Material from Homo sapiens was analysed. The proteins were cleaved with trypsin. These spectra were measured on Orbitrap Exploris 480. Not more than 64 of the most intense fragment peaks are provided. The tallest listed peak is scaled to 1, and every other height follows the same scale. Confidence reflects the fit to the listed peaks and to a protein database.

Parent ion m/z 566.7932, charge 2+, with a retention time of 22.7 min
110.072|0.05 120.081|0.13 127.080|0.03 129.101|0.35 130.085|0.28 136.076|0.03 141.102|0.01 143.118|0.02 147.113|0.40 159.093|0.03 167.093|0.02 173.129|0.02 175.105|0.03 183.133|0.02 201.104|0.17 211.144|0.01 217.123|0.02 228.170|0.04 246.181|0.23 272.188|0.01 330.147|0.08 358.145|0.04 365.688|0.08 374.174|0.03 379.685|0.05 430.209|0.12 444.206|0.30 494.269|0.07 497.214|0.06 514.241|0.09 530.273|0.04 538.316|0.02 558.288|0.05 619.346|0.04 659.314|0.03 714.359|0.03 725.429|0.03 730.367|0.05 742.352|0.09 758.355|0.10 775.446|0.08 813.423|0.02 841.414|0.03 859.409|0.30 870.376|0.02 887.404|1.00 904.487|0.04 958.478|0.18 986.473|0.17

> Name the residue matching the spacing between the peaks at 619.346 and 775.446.
Taking the difference yields 156.100, in agreement with arginine (R), residue mass 156.101.

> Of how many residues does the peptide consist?
8 residues.

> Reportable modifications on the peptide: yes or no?
Yes, the peptide has acetylation on the N-terminus.

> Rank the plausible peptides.
[Acetyl]-WERPFEVK (strong, 90%)

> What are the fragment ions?
y1 at 147.113, y2 at 246.181, y5 at 619.346, y6 at 775.446, y7 at 904.487, b3 at 514.241, b5 at 758.355, b5²⁺ at 379.685, b6 at 887.404, b6²⁺ at 444.206, b7 at 986.473, y1-H2O at 129.101, y1-NH3 at 130.085, y2-H2O at 228.170, b3-NH3 at 497.214, b6-NH3 at 870.376, a1 at 201.104, a2 at 330.147, a5 at 730.367, a6 at 859.409, a7 at 958.478, internal ERPF at 530.273, F immonium at 120.081, W immonium at 159.093

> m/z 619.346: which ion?
m/z: 619.346 | Ion: y5 | Description: the last 5 residues (PFEVK), charge 1+

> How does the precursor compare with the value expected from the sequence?
Calculated m/z: 566.7929; error: +0.5 ppm.

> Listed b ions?
b3, b5, b6 and b7.

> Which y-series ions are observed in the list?
y1, y2, y5, y6 and y7.